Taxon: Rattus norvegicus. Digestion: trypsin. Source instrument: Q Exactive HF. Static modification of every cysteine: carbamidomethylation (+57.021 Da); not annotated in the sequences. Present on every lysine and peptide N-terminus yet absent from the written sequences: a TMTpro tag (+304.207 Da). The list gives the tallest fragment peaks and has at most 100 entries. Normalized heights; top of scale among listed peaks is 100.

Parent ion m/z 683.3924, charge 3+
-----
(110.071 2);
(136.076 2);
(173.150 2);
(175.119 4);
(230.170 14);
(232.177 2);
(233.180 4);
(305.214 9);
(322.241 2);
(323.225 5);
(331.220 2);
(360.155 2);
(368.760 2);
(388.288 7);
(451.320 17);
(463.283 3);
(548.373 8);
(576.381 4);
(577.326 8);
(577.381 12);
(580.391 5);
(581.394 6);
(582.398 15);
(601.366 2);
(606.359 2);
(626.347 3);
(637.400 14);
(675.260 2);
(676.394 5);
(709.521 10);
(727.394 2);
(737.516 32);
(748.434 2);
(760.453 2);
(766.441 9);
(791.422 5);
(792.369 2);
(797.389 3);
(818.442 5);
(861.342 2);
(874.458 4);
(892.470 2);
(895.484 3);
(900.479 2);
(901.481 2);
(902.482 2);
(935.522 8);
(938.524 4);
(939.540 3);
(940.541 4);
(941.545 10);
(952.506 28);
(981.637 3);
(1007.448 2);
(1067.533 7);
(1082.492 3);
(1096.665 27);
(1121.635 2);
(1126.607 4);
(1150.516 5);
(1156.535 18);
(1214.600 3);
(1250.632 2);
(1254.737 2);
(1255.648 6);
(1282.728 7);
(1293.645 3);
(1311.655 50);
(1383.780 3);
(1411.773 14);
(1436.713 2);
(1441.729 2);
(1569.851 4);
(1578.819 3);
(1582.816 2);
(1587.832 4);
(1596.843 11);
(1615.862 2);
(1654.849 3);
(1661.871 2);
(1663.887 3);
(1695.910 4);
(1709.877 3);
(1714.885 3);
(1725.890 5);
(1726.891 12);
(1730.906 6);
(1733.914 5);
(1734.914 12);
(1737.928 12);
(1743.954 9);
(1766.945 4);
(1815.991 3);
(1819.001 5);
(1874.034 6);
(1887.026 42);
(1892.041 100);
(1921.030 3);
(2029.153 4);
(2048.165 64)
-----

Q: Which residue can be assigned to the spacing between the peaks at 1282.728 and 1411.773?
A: The gap comes to 129.045. The residue that fits is glutamate (E), residue mass 129.043.

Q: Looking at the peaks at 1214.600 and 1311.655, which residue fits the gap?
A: The gap equals 97.055 and corresponds to proline (P), which has a residue mass of 97.053.

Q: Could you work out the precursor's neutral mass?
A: 2047.155 Da, i.e. (m/z − 1.00728) × 3.

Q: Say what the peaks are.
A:
y1 451.320
y2 637.400
y3 766.441
y4 895.484
y5 952.506
y6 1067.533
y7 1214.600
y8 1311.655
b1 737.516
b3 981.637
b4 1096.665
b6 1282.728
b7 1411.773
y3-H2O 748.434
y8-H2O 1293.645
a1 709.521
a6 1254.737
a7 1383.780
prec 2048.165
int. PFD 360.155
int. PFDGEE 675.260
cleaved tag 305.214

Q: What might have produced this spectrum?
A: {"KPFDGEEWK": "confident"}

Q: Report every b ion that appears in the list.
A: b1, b3, b4, b6 and b7.

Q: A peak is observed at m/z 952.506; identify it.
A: m/z 952.506, ion y5, the last 5 residues (GEEWK), charge 1+.